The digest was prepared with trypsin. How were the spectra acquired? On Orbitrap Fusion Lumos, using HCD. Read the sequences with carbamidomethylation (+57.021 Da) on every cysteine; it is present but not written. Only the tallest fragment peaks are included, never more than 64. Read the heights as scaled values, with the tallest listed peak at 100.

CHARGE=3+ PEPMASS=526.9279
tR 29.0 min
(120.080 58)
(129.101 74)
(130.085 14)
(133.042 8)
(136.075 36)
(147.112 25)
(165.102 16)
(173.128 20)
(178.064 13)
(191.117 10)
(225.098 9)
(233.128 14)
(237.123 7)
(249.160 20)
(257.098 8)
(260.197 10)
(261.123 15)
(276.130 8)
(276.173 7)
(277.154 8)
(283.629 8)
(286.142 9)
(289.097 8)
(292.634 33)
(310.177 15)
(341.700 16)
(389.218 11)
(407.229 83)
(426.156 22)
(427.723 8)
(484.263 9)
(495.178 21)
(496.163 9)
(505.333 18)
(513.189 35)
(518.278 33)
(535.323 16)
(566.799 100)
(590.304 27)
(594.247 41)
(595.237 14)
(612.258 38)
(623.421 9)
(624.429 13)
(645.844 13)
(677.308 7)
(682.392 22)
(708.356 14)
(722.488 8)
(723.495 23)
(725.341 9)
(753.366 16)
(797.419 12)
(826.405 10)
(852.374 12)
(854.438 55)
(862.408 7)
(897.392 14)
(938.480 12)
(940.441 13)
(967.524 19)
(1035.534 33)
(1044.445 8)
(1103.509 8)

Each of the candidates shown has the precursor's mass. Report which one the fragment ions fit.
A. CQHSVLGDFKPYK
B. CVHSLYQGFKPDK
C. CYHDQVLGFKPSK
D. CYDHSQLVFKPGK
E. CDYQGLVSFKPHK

Option A. Counting the matched b and y ions gives 20 for A, 1 for B, 1 for C, 1 for D and 2 for E.

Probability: 99%
Matched peaks: immonium F = 120.080, y1-H2O = 129.101, y1-NH3 = 130.085, a1 = 133.042, immonium Y = 136.075, y1 = 147.112, int. HS = 225.098, int. PY-CO = 233.128, b4²⁺ = 257.098, int. PY = 261.123, int. FK = 276.173, int. LGD = 286.142, b2 = 289.097, y2 = 310.177, y5²⁺ = 341.700, y3-H2O = 389.218, y3 = 407.229, b3 = 426.156, y7²⁺ = 427.723, y8²⁺ = 484.263, b4-H2O = 495.178, b4-NH3 = 496.163, b4 = 513.189, y4 = 535.323, b5-H2O = 594.247, b5-NH3 = 595.237, b5 = 612.258, y11²⁺ = 645.844, y5 = 682.392, b6 = 725.341, y6 = 797.419, y7 = 854.438, b8 = 897.392, y8 = 967.524, b9 = 1044.445